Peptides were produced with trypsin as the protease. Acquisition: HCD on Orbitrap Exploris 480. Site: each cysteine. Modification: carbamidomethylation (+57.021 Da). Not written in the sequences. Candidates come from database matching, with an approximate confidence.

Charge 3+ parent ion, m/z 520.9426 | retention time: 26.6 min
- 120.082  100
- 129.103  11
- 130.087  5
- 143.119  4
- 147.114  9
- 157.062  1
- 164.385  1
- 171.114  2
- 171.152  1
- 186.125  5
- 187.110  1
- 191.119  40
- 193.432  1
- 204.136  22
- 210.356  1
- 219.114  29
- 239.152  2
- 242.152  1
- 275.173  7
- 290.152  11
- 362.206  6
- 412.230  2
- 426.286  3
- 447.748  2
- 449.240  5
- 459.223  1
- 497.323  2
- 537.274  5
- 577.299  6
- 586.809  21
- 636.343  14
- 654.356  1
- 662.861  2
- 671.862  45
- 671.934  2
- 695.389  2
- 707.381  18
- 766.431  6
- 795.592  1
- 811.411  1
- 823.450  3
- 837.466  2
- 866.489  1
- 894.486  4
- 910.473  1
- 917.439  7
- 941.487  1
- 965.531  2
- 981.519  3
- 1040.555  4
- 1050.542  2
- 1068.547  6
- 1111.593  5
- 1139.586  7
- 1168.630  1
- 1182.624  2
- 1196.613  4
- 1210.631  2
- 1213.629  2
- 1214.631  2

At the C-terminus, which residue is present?
Lysine, symbol K.

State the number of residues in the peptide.
16 residues in total.

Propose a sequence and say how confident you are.
FAAVVRPQDGASSAGK (0.99)

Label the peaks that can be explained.
imm. F (120.082), y1-H2O (129.103), y1-NH3 (130.087), internal AV-CO (143.119), y1 (147.114), internal AV (171.114), y2-H2O (186.125), y2-NH3 (187.110), a2 (191.119), y2 (204.136), b2 (219.114), internal AAV (242.152), y3 (275.173), b3 (290.152), y4 (362.206), internal AVVR (426.286), y5 (449.240), y10++ (459.223), y11++ (537.274), y7 (577.299), y12++ (586.809), y13++ (636.343), y14-H2O++ (662.861), y14++ (671.862), y15++ (707.381), y10 (917.439)

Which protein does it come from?
Ataxin-2-like protein (LOC113495904, A0A7E5VQT9), residues 250 to 265.